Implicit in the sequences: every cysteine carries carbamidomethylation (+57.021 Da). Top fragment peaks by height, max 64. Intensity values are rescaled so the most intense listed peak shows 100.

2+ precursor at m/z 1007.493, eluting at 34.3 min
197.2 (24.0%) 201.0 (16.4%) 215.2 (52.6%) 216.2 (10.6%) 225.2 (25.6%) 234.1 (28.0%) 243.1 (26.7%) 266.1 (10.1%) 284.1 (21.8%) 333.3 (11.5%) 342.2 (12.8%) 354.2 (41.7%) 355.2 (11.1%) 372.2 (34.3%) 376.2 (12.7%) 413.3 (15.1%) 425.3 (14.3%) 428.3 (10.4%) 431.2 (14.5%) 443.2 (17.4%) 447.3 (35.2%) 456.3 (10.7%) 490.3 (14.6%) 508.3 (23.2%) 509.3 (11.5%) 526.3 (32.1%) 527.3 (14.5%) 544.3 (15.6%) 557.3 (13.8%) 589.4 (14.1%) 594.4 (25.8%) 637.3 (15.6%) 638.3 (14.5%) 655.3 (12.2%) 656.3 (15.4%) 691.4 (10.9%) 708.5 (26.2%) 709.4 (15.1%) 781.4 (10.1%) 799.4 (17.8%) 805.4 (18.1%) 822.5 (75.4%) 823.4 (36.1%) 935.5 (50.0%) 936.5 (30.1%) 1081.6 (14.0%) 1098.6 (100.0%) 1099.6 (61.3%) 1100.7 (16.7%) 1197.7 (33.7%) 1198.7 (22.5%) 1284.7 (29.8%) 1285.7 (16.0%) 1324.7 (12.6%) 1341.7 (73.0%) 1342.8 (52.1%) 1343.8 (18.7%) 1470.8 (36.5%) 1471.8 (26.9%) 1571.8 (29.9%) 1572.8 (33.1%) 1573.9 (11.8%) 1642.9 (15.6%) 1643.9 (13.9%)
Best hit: EIEATEGSVYINNFNVSK (99%)
PTMs: none
Chemical formula: C88H136N22O32
Explained intensity: 80%
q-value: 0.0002
Observed mass: 2012.971 Da
Order taken from the database: E1-I2, S17-K18
Peak identities: 215.2 a2; 225.2 b2-H2O; 234.1 y2; 243.1 b2; 333.3 y3; 354.2 b3-H2O; 355.2 b3-H2O iso1; 372.2 b3; 425.3 b4-H2O; 443.2 b4; 447.3 y4; 526.3 b5-H2O; 527.3 b5-H2O iso1; 544.3 b5; 594.4 y5; 655.3 b6-H2O; 656.3 b6-NH3; 691.4 y6-NH3; 708.5 y6; 709.4 y6 iso1; 799.4 b8-H2O; 805.4 y7-NH3; 822.5 y7; 823.4 y7 iso1; 935.5 y8; 936.5 y8 iso1; 1081.6 y9-NH3; 1098.6 y9; 1099.6 y9 iso1; 1197.7 y10; 1198.7 y10 iso1; 1284.7 y11; 1285.7 y11 iso1; 1324.7 y12-NH3; 1341.7 y12; 1342.8 y12 iso1; 1470.8 y13; 1471.8 y13 iso1; 1571.8 y14; 1572.8 y14 iso1; 1642.9 y15; 1643.9 y15 iso1

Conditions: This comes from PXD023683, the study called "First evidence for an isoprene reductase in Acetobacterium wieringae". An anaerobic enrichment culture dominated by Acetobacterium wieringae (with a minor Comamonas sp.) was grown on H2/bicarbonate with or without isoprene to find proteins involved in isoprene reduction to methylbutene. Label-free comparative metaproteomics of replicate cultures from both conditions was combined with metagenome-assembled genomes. Conditions of this sample: organism: enrichment culture (Acetobacterium wieringae and Comamonas sp.); material: cells; medium: H2/bicarbonate minimal medium; treatment: isoprene; time: 10 days. Protease used: trypsin. Spectra were recorded on Orbitrap Fusion Lumos using HCD fragmentation. The fragment scans are low resolution (about ±0.5 m/z).